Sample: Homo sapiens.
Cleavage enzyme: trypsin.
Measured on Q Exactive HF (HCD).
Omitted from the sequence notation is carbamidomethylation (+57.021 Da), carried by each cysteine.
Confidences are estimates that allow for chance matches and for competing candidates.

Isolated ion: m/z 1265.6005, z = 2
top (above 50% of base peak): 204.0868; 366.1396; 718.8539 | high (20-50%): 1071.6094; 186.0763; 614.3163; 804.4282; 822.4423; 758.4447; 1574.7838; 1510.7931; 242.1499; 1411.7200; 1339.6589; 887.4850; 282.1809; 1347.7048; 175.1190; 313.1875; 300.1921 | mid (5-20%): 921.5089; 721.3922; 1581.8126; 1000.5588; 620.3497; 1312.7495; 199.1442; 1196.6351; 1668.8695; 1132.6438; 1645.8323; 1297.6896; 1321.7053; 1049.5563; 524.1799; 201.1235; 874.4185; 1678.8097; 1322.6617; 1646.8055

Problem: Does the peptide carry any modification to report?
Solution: Yes. Reportable: oxidation on M19.

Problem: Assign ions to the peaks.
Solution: 199.1442 b2, 282.1809 b3-H2O, 300.1921 b3, 524.1799 TFCD internal, 620.3497 y6, 721.3922 y7, 758.4447 y8-CH4SO, 804.4282 y8-H2O, 822.4423 y8, 921.5089 y9, 1049.5563 y10, 1132.6438 y11-CH4SO, 1196.6351 y11, 1297.6896 y12, 1411.7200 y13, 1510.7931 y14-CH4SO, 1574.7838 y14, 1645.8323 y15

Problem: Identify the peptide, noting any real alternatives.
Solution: VVTFCDYAYNTFQVTTGGM[Oxidation]VLK, probability 99%

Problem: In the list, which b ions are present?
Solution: b2 and b3.

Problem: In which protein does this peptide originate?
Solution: Complement C1q subcomponent subunit B (C1QB, P02746), residues 194 to 215.